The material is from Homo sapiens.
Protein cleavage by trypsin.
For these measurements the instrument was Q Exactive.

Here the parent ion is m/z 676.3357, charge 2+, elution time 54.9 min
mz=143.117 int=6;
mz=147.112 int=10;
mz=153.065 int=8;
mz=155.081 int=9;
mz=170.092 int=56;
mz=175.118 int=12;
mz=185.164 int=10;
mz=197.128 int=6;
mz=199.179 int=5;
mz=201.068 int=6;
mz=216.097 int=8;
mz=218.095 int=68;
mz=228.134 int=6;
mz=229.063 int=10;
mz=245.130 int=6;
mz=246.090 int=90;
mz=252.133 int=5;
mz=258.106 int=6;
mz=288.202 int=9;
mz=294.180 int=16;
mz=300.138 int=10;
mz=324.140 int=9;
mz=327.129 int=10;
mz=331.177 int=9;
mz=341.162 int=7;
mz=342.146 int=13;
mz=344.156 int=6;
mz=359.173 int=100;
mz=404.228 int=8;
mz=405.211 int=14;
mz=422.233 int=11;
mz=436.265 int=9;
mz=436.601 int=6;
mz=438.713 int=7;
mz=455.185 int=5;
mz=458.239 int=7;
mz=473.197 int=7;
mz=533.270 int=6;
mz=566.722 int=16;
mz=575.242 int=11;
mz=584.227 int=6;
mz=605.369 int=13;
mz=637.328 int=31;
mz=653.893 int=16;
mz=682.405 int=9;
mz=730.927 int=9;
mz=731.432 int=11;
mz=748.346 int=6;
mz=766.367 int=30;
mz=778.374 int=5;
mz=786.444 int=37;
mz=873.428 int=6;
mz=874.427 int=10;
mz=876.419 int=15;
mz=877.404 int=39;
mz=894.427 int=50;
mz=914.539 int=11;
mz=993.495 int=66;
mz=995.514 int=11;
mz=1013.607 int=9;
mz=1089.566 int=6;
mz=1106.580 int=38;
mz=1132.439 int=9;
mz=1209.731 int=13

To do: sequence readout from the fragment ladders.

Precursor at m/z 676.3357 and 2+, hence neutral mass 1350.657 Da.

y fragments, read from the C-terminus, starting with one water and one proton (19.018):
y1 147.112: +128.094 = K
y2 294.180: +147.068 = F
y3 422.233: +128.053 = Q
y5 637.328: +215.095 = a gap consistent with N + T, or Q + S
y6 766.367: +129.039 = E
y7 894.427: +128.060 = Q
y8 993.495: +99.068 = V
y9 1106.580: +113.085 = L/I
Between the last y ion and the whole peptide (MH+): 245.08 = a gap consistent with M + N

Reading the b ions from the N-terminus, with a proton (1.007) as the start:
b2 246.090: +245.083 = a gap consistent with M + N
b3 359.173: +113.083 = L/I
b4 458.239: +99.066 = V

That gives [gap 245.083]LVQE[gap 215.095]QFK; these steps do not settle the rest. I and L are not distinguished.

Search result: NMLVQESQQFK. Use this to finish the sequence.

NM weighs 245.083, for the gap of 245.083.
SQ weighs 215.091, for the gap of 215.095.
Its calculated mass is 1350.660 Da, and the precursor gives 1350.657.

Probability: 99%
Fragment assignments: 147.112: y1, 294.180: y2, 422.233: y3, 637.328: y5, 766.367: y6, 894.427: y7, 993.495: y8, 1106.580: y9, 246.090: b2, 359.173: b3, 458.239: b4, 404.228: y3-H2O, 405.211: y3-NH3, 533.270: y4-NH3, 876.419: y7-H2O, 877.404: y7-NH3, 438.713: y7-H2O 2+, 229.063: b2-NH3, 341.162: b3-H2O, 342.146: b3-NH3, 218.095: a2, 331.177: a3, 216.097: internal-SQ, 228.134: internal-VQ, 245.130: internal-ML, 258.106: internal-QE, 344.156: internal-SQQ, 473.197: internal-QESQ
Another precursor seems to contribute: HWNHPDSEELPGPPVVKPQSVTVR (4+), giving 175.118: y1, 575.242: b4, 786.444: y7, 914.539: y8, 1013.607: y9, 1132.439: b9, 1209.731: y11